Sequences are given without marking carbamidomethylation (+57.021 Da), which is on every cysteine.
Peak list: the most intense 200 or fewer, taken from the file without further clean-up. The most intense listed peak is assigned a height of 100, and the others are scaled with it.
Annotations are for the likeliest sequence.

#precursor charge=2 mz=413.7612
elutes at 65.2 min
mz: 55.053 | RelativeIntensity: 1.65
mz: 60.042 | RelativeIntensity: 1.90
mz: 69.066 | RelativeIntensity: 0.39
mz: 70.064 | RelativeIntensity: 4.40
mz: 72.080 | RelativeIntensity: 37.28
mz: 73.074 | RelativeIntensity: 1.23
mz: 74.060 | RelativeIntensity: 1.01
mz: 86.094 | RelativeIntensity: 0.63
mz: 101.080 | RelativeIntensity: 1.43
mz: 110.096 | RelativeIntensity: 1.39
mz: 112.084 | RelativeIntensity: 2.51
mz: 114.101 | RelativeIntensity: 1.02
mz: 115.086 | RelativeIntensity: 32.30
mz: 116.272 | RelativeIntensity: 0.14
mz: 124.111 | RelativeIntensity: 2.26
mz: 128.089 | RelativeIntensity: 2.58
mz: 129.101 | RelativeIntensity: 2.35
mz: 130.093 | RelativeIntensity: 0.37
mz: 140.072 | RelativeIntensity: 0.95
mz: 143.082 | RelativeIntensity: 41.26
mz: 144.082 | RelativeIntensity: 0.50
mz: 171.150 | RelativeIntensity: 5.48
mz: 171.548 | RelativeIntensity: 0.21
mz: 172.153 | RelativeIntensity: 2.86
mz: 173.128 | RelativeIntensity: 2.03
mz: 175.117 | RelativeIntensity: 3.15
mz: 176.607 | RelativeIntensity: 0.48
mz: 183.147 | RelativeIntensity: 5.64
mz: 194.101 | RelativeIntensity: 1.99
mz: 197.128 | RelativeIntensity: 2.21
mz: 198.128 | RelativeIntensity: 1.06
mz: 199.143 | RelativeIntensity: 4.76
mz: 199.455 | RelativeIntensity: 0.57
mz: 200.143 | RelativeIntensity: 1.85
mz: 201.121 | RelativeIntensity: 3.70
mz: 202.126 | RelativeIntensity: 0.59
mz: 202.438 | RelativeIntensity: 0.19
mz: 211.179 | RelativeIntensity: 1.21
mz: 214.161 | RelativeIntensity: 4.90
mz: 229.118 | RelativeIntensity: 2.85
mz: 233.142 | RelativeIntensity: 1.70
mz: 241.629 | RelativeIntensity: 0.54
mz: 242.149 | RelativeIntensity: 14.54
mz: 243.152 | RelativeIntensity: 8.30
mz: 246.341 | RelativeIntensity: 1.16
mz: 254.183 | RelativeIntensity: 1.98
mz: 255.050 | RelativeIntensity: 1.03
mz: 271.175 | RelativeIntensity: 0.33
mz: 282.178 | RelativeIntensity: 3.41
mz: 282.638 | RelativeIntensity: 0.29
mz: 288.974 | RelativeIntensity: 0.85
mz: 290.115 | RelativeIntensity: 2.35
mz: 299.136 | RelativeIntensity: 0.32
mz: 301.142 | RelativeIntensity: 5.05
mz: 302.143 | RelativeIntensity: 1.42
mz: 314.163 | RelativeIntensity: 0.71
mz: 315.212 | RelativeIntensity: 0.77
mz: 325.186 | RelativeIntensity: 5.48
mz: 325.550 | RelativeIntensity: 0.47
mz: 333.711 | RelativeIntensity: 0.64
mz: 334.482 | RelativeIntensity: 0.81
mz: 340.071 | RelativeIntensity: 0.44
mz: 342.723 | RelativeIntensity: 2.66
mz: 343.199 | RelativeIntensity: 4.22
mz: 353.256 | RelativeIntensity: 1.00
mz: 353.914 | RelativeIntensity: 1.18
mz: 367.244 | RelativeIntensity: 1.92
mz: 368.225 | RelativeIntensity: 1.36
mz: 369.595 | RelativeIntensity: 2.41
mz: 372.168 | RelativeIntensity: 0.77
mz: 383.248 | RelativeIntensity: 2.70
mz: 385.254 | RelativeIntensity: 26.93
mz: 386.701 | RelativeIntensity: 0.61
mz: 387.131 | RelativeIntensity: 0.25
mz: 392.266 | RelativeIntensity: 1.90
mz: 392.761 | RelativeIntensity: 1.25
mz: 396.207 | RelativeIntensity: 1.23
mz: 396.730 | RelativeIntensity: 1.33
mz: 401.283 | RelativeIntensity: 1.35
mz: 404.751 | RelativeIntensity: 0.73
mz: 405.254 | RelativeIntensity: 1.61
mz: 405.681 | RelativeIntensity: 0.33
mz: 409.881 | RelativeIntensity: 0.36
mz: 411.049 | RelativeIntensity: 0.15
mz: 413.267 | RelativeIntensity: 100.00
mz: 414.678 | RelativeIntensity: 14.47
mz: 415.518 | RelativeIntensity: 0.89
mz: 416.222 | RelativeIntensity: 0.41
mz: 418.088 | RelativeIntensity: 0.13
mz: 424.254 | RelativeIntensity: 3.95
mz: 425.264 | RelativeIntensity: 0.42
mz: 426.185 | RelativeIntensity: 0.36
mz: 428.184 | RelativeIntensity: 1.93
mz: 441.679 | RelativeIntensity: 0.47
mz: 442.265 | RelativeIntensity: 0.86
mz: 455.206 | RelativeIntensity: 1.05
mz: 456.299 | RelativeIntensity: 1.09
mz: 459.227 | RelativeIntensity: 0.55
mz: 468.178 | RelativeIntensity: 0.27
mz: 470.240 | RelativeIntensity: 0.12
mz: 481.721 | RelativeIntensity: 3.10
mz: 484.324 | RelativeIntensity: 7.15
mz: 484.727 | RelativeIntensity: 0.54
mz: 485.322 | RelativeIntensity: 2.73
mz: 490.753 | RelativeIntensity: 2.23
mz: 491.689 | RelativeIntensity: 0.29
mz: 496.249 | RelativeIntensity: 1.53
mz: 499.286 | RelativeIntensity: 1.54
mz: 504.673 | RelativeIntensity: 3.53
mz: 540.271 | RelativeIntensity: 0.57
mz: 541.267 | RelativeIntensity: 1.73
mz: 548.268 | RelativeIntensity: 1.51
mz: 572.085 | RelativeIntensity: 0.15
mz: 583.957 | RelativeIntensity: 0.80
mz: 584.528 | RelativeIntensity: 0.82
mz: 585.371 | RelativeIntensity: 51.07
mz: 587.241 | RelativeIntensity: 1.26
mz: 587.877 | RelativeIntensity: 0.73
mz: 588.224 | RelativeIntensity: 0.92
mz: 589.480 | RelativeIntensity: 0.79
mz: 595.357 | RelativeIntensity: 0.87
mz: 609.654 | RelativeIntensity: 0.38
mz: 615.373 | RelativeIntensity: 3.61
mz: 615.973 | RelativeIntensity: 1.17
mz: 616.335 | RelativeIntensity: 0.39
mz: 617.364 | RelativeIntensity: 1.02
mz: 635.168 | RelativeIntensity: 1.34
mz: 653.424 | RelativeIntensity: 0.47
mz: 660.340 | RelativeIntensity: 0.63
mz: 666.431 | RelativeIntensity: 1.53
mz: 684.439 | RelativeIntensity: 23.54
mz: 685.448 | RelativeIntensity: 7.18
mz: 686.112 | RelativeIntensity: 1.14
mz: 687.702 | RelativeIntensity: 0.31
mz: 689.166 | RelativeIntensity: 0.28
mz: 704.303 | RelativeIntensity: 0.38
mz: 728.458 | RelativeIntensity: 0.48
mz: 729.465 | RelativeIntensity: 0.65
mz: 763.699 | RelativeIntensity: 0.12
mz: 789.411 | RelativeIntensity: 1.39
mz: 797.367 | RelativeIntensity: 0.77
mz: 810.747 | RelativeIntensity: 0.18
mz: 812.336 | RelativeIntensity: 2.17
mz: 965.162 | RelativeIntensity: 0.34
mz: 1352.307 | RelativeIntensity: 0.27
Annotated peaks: 175.117 y1 +R | 385.254 y3 +PL | 484.324 y4 +V | 585.371 y5 +T | 684.439 y6 +V | 342.723 y6(2+) | 143.082 b1 +[+43.0058]-V | 242.149 b2 +V | 343.199 b3 +T | 442.265 b4 +V | 271.175 y2-NH3 | 367.244 y3-H2O | 368.225 y3-NH3 | 666.431 y6-H2O | 325.186 b3-H2O | 424.254 b4-H2O | 115.086 a1 | 404.751 prec-H2O(2+) | 173.128 internal VT-CO | 197.128 internal VP | 201.121 internal VT | 70.064 immonium P | 72.080 immonium V | 74.060 immonium T | 86.094 immonium L/I | 202.126 internal VT+i | 685.448 y6+i
Call: [+43.0058]-VVTVPLR
Est. probability: 0.85
Alternatives: something unlisted [0.15]
Modified residues: carbamylation on the N-terminus
Intensity explained: 51%
Bond coverage: 5 of 6
Taxon: Haloferax mediterranei
Observed mass: 825.508 Da
Order taken from the database: P5-L6

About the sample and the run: In terms of species, the sample is from Haloferax mediterranei ATCC 33500. Recorded for this sample: strain: R-4 (ATCC 33500); material: membrane fraction (detergent micelles); genotype: wild type; treatment: anaerobic with 50 mM nitrate (denitrifying); time: 6 days anaerobic incubation; medium: 20% salt water with 0.5% yeast extract; extract: Triton X-100 solubilised membrane proteins; method: reversed-phase peptide LC, positive ESI QTOF, Auto MS/MS. Enzyme used for proteolysis: trypsin. Fragmentation = CID.